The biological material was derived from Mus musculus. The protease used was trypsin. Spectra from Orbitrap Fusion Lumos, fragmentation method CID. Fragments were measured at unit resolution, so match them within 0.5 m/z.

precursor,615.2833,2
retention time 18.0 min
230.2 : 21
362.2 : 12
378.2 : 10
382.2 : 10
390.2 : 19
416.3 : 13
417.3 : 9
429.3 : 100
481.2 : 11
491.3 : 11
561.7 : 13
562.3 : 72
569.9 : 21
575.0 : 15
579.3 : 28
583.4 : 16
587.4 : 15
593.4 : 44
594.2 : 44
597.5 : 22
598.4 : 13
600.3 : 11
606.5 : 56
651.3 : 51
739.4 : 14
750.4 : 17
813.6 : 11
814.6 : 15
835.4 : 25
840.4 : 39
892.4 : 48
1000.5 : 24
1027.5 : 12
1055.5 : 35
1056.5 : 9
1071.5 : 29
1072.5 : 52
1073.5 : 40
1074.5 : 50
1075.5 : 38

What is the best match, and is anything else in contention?
[TMT6plex]-C[Carbamidomethyl]TC[Carbamidomethyl]PSGYR
Est. probability: 99%
Not ruled out: -

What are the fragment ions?
a1 = 362.2; y3-NH3 = 378.2; b1 = 390.2; b2 = 491.3; y5-NH3 = 562.3; y5 = 579.3; precursor-H2O(2+) = 606.5; b3 = 651.3; y6 = 739.4; b5 = 835.4; y7 = 840.4; b6 = 892.4; a7 = 1027.5; b7 = 1055.5; b7 isotope = 1056.5

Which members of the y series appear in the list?
y5, y6 and y7.

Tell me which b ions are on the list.
b1, b2, b3, b5, b6 and b7.